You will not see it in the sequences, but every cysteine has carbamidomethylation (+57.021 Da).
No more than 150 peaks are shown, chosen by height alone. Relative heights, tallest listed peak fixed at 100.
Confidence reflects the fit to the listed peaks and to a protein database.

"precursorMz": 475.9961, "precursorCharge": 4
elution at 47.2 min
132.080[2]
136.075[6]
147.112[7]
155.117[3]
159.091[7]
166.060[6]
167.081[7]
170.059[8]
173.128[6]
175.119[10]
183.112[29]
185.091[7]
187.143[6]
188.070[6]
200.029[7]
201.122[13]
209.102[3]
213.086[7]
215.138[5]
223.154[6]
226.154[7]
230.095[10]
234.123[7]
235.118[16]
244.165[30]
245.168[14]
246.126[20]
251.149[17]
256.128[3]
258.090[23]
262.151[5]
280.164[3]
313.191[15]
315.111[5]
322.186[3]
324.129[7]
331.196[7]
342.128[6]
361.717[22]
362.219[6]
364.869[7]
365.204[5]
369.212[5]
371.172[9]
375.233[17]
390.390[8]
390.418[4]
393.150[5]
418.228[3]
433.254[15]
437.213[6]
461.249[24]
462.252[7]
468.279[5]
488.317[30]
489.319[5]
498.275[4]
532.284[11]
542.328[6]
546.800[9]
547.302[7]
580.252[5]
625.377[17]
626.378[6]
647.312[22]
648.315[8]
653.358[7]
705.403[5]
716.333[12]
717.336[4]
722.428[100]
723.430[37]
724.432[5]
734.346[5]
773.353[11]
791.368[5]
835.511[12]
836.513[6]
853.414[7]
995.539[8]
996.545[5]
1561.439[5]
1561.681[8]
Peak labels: y1 +R 175.119, y2 +S 262.151, y3 +L 375.233, y4 +L 488.317, y5 +H 625.377, y5(2+) 313.191, y6 +P 722.428, y6(2+) 361.717, y7 +L 835.511, y8 +C 995.539, y8(2+) 498.275, y9(2+) +P 546.800, y9(3+) 364.869, y6-NH3 705.403, b4-H2O 461.249, b5-H2O 532.284, b6-H2O 647.312, b7-H2O 734.346, b8-H2O 791.368, a2 201.122, internal HA 209.102, internal LH-CO 223.154, internal PC-CO 230.095, internal PH 235.118, internal LH 251.149, internal PC 258.090, internal GPC 315.111, internal LHA 322.186, internal HAD 324.129, internal PCL 371.172, internal LHAD 437.213, y6(2+) M+1 362.219, y9(3+) M+1 365.204, b4-H2O M+1 462.252, y4 M+1 489.319, y9(2+) M+1 547.302, y5 M+1 626.378, b6-H2O M+1 648.315, y6 M+1 723.430, y6 M+2 724.432, y7 M+1 836.513, y8 M+1 996.545
Candidate: EVLHADSGPCLPHLLSR - almost certain
Monoisotopic mass: 1899.9625 Da | Error: -3.8 ppm | Backbone bonds with an ion: 9 of 16 | Precursor neutral mass: 1899.955 Da | Order not shown by the fragments: E1-G8

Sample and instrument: The biological material was derived from Bos taurus. Sample details: strain: TBL20 (BL20 infected with Theileria annulata Hissar); material: extracellular vesicles from culture supernatant; treatment: Theileria annulata infection; time: 12 hours conditioning; medium: RPMI with 20% EV-depleted fetal calf serum; extract: ultracentrifugation EV pellet, tryptic digest. Digested with trypsin. The peptides were measured on Q Exactive.